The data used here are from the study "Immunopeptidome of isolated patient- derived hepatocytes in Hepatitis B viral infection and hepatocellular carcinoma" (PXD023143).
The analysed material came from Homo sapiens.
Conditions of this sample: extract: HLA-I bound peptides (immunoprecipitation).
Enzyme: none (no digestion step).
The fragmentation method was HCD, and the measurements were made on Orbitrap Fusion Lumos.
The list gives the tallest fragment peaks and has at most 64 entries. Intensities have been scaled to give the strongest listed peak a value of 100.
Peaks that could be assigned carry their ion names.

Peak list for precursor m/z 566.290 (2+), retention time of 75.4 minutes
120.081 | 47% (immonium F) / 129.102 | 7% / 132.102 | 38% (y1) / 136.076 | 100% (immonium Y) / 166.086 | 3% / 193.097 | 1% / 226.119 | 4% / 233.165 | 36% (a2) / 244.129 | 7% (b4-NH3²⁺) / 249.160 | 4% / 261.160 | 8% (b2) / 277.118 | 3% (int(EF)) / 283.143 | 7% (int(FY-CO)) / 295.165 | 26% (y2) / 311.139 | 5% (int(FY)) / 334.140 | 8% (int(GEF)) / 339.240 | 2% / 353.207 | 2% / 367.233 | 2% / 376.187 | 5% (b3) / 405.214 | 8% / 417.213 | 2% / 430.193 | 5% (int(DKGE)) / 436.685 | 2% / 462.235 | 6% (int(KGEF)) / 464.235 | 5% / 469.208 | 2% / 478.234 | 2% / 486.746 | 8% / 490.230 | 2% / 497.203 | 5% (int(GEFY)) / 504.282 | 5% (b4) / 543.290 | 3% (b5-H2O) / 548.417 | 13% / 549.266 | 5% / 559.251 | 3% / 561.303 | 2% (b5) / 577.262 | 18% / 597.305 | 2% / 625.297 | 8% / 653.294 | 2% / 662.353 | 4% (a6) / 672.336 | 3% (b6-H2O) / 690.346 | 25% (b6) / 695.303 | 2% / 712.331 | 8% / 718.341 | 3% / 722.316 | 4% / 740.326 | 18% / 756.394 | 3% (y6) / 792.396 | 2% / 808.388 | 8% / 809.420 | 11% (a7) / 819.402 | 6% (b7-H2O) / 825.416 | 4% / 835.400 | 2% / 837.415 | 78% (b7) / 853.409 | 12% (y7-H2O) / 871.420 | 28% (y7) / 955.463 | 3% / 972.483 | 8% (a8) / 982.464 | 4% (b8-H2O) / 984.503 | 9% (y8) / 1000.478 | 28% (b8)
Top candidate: FLDKGEFYI
Certainty: 0.99
Mods: none
Elemental formula: C56H78N10O15
Intensity explained: 77%